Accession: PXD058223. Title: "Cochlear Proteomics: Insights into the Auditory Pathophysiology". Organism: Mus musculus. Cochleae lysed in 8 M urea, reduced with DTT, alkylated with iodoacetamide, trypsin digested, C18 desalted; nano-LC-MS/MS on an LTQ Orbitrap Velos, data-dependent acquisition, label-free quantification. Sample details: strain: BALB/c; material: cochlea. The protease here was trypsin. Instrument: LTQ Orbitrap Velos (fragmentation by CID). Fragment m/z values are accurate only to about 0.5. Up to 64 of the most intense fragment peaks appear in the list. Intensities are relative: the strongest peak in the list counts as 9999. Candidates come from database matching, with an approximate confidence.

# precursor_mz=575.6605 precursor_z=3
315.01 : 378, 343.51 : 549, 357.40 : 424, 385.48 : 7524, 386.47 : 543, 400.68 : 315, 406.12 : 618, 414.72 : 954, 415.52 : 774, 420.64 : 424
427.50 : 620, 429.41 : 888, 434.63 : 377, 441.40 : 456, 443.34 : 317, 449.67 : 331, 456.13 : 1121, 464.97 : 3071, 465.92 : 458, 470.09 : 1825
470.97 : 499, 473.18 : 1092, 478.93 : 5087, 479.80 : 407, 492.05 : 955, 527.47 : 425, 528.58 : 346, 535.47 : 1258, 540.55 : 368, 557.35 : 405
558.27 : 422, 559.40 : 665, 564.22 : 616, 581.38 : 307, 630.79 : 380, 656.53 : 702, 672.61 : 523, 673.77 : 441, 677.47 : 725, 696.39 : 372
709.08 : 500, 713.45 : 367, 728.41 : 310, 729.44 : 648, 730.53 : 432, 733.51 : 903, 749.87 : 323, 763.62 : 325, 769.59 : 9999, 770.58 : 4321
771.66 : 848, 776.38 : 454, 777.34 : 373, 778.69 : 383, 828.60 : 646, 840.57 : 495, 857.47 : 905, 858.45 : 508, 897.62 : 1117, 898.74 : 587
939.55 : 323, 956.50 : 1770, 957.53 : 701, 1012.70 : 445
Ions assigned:
mz,ion
769.59,y6
385.48,y6²⁺
478.93,b8²⁺
770.58,y6 isotope
470.09,b8-H2O²⁺
956.50,b8
535.47,y9²⁺
897.62,y8
414.72,b6²⁺
733.51,b12²⁺
656.53,b5
957.53,b8 isotope
559.40,y4
828.60,b6
898.74,y8 isotope
672.61,y5
840.57,y7
557.35,b4
443.34,b7²⁺
Potential peptides:
- WKELVD(cam)GAPLWLLK (prob. 0.35)
- (cam)-WKELVDGAPLWLLK (prob. 0.20)
- WKE(cam)LVDGAPLWLLK (prob. 0.15)
Precursor neutral mass: 1723.960 Da